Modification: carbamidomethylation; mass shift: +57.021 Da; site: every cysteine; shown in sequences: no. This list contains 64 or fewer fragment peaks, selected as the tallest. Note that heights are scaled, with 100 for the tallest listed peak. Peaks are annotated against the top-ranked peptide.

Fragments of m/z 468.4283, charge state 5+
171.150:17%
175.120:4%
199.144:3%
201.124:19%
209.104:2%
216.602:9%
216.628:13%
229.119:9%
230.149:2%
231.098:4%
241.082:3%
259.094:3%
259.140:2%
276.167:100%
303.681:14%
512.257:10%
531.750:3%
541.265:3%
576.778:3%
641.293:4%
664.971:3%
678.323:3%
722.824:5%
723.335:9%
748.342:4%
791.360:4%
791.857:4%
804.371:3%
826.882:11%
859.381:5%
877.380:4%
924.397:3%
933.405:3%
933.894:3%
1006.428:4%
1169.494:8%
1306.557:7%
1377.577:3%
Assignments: a2 = 171.15; y1 = 175.12; b2 = 199.14; VE-CO internal = 201.12; AH internal = 209.10; VE internal = 229.12; TK internal = 230.15; ET internal = 231.10; EE-H2O internal = 241.08; EE internal = 259.09; y2-NH3 = 259.14; y2 = 276.17; y8 2+ = 512.26; y9 2+ = 576.78; y10 2+ = 641.29; y11 2+ = 722.82; y6-H2O = 748.34; y12 2+ = 791.36; y12 2+ 13C = 791.86; y13 2+ = 826.88
Peptide candidates:
#1 VVEETKAHYEETRFPMDTR: very strong
Modifications: none
Chemical formula: C101H156N28O34S
Monoisotopic mass: 2337.1059 Da
Mass error: -0.4 ppm
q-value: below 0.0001
Protein: Formate acetyltransferase (pfl, Q59934)
Residues: 60-78

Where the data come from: Source species: Streptococcus mutans serotype C. Sample conditions: material: cytoplasmic membrane; medium: Terleckyj defined medium; genotype: wild type. Digestion was done with trypsin. MS/MS acquired on Q Exactive HF.